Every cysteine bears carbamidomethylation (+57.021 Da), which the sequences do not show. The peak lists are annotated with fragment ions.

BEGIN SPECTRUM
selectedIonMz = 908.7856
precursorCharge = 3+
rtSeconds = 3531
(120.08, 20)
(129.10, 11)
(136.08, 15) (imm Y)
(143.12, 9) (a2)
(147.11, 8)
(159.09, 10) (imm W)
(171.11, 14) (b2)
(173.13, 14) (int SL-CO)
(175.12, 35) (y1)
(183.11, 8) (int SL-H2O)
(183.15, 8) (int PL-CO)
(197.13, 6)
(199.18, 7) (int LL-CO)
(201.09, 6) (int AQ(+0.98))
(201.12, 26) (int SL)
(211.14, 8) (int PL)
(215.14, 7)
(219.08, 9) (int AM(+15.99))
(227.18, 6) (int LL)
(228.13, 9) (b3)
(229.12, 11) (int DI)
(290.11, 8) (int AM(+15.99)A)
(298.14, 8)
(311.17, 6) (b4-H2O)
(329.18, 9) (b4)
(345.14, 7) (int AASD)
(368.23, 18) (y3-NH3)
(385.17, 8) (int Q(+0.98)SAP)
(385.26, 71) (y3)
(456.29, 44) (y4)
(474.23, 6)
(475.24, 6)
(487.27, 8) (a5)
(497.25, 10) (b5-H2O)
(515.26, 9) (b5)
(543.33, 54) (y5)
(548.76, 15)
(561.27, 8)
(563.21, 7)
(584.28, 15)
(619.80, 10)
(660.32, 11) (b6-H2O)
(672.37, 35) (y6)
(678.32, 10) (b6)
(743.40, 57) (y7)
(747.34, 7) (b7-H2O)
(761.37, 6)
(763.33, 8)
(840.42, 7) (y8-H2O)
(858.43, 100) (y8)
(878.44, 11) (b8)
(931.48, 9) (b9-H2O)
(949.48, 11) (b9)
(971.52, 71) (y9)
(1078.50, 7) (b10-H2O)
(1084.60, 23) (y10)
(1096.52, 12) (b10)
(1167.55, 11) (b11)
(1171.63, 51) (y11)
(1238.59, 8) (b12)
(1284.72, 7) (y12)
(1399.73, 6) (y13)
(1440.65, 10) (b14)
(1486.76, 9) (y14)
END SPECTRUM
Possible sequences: {"VAGTWYSLAM(+15.99)AASDISLLDAQ(+0.98)SAPLR": 0.99}
Modifications: oxidation on M10 and deamidation on Q21
Calculated monoisotopic mass: 2723.3476 Da
Share of listed intensity explained: 87%
Protein: Beta-lactoglobulin (LGB, P02754)
Observed mass: 2723.335 Da
Order not shown by the fragments: V1-A2, S7-L8, P24-L25

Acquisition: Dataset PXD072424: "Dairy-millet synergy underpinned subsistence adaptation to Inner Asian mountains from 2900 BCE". Taxon: Homo sapiens. Proteolytic enzyme: trypsin. Instrument used: Q Exactive HF.